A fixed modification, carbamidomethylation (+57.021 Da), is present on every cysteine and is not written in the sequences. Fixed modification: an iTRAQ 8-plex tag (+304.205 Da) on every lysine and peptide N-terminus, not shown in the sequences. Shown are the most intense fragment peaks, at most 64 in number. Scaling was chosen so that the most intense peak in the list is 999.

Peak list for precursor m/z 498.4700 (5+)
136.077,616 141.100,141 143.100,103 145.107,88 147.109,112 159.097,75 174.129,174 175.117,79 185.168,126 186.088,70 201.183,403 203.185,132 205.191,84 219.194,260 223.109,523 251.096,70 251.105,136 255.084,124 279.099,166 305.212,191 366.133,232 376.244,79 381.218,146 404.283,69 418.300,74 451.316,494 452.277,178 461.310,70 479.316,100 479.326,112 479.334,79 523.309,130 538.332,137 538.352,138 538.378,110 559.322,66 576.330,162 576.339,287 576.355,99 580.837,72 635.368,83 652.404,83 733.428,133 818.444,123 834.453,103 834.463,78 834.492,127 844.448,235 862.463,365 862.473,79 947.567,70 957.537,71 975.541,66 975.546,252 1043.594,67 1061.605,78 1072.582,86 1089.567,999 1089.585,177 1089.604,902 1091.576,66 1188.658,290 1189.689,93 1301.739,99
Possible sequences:
1. RN[Deamidated]GQTLNVLVSYDANSK (high, 90%)
2. R[Deamidated]NGQTLNVLVSYDANSK (very low, 10%)
Positional isomers that this scan does not fully resolve.
Mods: deamidation on N2 | Calculated monoisotopic mass: 2487.3543 Da | Precursor mass error: -16.3 ppm | Explained intensity: 37% | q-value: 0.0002 | Order taken from the database: G3-Q4, V10-A14
Peaks accounted for under the best match:
m/z 1089.60: b7
m/z 136.08: imm Y
m/z 451.32: y1
m/z 1188.66: b8
m/z 576.34: b2
m/z 975.55: b6
m/z 844.45: b5-H2O
m/z 305.21: cleaved tag
m/z 381.22: b4^2
m/z 538.35: y2
m/z 1301.74: b9
m/z 1072.58: b7-NH3
m/z 635.37: y3-NH3
m/z 652.40: y3
m/z 862.47: b5
m/z 957.54: b6-H2O
m/z 461.31: b1
m/z 559.32: b2-NH3

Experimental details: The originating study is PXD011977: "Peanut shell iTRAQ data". The biological source of the sample is Arachis hypogaea. The protease used was trypsin. Instrument for these spectra: TripleTOF 5600.